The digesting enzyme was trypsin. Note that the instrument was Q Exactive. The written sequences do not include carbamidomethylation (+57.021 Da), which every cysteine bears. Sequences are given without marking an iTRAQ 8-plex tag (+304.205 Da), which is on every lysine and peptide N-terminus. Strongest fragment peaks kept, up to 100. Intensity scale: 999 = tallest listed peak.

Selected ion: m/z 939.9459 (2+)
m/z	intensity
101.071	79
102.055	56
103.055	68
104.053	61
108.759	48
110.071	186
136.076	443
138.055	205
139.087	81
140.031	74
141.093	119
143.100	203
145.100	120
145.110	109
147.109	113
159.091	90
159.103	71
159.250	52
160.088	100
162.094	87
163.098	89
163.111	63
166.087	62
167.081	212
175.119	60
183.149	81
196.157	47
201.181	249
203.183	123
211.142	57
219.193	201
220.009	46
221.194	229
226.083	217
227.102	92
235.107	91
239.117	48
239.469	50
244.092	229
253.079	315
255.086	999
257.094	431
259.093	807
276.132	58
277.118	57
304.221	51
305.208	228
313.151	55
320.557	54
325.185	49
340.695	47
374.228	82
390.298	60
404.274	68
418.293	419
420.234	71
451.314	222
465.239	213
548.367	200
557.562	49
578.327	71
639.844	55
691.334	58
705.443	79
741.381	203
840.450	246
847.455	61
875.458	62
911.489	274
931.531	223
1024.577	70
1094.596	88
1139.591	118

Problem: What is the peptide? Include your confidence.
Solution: {"LCYVALDFENEMA": "secure"}

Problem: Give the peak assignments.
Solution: 136.076 [imm. Y], 418.293 [b1], 911.489 [b5], 840.450 [b4], 305.208 [tag ion], 741.381 [b3], 1139.591 [b7], 578.327 [b2], 1024.577 [b6], 104.053 [imm. M], 390.298 [a1], 102.055 [imm. E]

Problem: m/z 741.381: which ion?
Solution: The ion b3 accounts for m/z 741.381: the first 3 residues (LCY), charge 1+.